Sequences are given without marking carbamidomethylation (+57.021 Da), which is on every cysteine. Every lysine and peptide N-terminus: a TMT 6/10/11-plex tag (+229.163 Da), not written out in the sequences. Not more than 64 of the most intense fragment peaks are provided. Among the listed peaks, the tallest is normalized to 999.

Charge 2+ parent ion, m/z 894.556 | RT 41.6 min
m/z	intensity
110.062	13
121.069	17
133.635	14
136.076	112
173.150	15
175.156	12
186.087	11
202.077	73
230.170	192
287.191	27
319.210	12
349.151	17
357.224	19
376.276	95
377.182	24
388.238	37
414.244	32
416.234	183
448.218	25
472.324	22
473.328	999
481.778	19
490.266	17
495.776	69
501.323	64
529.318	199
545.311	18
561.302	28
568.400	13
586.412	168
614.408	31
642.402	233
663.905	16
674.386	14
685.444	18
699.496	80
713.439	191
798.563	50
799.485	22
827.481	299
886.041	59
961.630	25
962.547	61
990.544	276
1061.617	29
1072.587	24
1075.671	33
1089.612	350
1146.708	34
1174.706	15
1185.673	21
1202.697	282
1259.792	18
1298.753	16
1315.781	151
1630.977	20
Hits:
* GEILANYVIIPK (almost certain)
Modified residues: only the fixed ones
Explained intensity: 92%
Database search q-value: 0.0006
Source protein: Protein BatD (EU348_03840, A0A411DIY3)
Protein positions: 335-346
Measured neutral mass: 1787.097 Da
Labelled peaks: 473.33 y2, 1089.61 b8, 827.48 b6, 1202.70 b9, 990.54 b7, 642.40 b4, 529.32 b3, 230.17 whole tag, 713.44 b5, 416.23 b2, 586.41 y3, 1315.78 b10, 136.08 imm Y, 376.28 y1, 699.50 y4, 501.32 a3, 962.55 a7, 886.04 prec-17(2+), 798.56 y5, 388.24 a2, 1146.71 y8, 1075.67 y7, 614.41 a4, 1061.62 a8, 287.19 b1, 448.22 int ANYV, 961.63 y6, 377.18 int NYV, 1072.59 b8-17, 799.49 a6, 1185.67 b9-17, 685.44 a5, 1259.79 y9, 490.27 int NYVI, 349.15 int ANY, 1298.75 b10-17, 1174.71 a9, 568.40 y3-18, 186.09 int AN

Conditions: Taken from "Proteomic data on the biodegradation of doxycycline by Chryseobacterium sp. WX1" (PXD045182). The sample derives from Chryseobacterium sp. P567. The sample: strain: WX1; material: cells; time: 24 h; medium: doxycycline degradation medium. The digesting enzyme was trypsin. The mass spectrometer used was Orbitrap Exploris 480, with HCD as the fragmentation method.